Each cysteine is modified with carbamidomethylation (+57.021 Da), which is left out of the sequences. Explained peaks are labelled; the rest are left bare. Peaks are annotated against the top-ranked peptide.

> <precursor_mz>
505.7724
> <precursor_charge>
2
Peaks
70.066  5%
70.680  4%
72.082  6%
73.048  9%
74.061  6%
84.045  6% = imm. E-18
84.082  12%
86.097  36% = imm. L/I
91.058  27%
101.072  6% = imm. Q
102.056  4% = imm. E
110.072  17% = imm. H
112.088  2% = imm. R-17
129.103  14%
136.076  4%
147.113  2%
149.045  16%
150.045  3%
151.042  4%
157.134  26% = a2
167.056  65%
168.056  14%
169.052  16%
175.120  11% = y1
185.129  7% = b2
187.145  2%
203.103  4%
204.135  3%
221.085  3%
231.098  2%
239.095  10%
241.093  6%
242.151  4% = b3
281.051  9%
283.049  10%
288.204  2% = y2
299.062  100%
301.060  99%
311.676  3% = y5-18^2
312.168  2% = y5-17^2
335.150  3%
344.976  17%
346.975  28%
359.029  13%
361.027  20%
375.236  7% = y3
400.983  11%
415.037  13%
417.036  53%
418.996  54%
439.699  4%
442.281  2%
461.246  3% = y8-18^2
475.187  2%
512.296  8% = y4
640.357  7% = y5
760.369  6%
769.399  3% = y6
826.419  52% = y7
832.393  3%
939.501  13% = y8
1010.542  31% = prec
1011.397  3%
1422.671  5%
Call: ALGEQHSLR
Assignment confidence: near certain
PTMs: none
Formula: C42H71N15O14
Mass error: -0.2 ppm
Intensity explained: 26%
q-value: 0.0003
Source protein: Xylulose kinase (xylB, A0ABD0BT12)
Position in protein: 58-66
Taxon: Enterobacter cloacae
Precursor neutral mass: 1009.530 Da

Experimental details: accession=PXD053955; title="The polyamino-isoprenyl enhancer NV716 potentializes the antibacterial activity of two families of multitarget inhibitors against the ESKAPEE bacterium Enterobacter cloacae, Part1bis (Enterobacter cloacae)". Organism(s): Enterobacter cloacae. Experimental condition: strain: ATCC 23355; material: cell lysate; extract: streptavidin enrichment of click-labelled proteins. Digestion enzyme: trypsin. Analysis was carried out on Q Exactive Plus. Fragment peaks have been charge-reduced to 1+ wherever their charge could be determined.